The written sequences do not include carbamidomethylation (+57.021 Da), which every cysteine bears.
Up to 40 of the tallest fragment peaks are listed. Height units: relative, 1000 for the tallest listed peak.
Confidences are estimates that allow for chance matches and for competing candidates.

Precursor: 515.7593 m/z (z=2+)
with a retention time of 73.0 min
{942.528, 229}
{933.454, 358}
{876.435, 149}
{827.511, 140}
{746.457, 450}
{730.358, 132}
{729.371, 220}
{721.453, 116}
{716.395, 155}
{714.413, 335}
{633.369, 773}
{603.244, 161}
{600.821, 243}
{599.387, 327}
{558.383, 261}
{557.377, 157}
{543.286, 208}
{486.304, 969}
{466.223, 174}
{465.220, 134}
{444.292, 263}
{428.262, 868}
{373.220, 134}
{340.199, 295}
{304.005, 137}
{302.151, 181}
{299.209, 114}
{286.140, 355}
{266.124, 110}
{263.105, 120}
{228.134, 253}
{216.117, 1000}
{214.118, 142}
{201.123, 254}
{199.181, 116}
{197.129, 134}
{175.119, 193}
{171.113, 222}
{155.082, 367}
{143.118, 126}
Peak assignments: 175.119 is y(1)+; 428.262 is y(4)+; 543.286 is y(5)+; 729.371 is y(6)+; 876.435 is y(7)+; 933.454 is y(8)+; 155.082 is b(2)+; 302.151 is b(3)+; 603.244 is b(5)+
First choice: PGFWDPVGR (secure, 99%)
Modified residues: none; Formula: C49H67N13O12; Share of listed intensity explained: 24%; Bond coverage: 6 of 8; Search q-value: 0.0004; Source protein: Acyl-CoA-binding domain-containing protein 5 (ACBD5, P07106); Residues: 89-97; Organism: Bos taurus; Stretches of unproven order: P6-G8

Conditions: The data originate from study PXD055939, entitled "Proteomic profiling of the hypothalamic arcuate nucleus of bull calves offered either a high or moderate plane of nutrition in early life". Origin (species): Bos taurus. Sample details: material: hypothalamic arcuate nucleus. Digestion: trypsin. MS/MS on Q Exactive HF, fragmentation by HCD.